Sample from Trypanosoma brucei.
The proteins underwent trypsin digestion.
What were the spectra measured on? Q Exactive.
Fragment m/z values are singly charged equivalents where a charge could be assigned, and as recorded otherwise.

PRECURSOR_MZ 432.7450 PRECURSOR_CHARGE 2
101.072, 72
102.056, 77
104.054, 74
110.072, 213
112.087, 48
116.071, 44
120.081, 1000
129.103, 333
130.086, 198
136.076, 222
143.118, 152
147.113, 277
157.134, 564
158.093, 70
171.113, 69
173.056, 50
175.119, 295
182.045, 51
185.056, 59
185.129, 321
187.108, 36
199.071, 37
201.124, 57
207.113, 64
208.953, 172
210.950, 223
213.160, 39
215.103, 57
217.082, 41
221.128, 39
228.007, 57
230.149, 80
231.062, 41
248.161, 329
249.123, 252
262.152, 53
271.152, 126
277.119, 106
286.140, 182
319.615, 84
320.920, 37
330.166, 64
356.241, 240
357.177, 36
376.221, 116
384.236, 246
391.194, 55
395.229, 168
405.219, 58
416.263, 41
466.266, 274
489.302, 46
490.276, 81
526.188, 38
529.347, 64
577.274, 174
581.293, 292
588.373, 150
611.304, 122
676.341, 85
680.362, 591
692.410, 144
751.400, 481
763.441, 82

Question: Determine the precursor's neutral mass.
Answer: Mass (neutral) 863.475 Da, computed as (m/z − 1.00728) × 2.

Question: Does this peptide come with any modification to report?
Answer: Nope.

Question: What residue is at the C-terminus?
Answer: Lysine, written K.

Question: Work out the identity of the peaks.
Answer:
  120.081 Imm-F
  129.103 y1-H2O
  130.086 y1-NH3
  143.118 int. AV-CO
  147.113 y1
  157.134 a2
  171.113 int. AV
  185.129 b2
  187.108 int. VD-CO
  215.103 int. VD
  221.128 int. FT-CO
  230.149 y2-H2O
  248.161 y2
  249.123 int. FT
  286.140 int. AVD
  357.177 int. AVDA
  395.229 y3
  466.266 y4
  581.293 y5
  680.362 y6
  751.400 y7

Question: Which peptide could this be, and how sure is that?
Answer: LAVDAFTK
Conf.: confident, 99%

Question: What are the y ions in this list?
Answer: y1, y2, y3, y4, y5, y6 and y7.

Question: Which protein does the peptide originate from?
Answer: 2-amino-3-ketobutyrate coenzyme A ligase, mitochondrial (Tb08.11J15.760, Q57YK7), residues 390 to 397.

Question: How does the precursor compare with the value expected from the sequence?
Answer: Since the calculated m/z is 432.7449, the error works out to +0.2 ppm.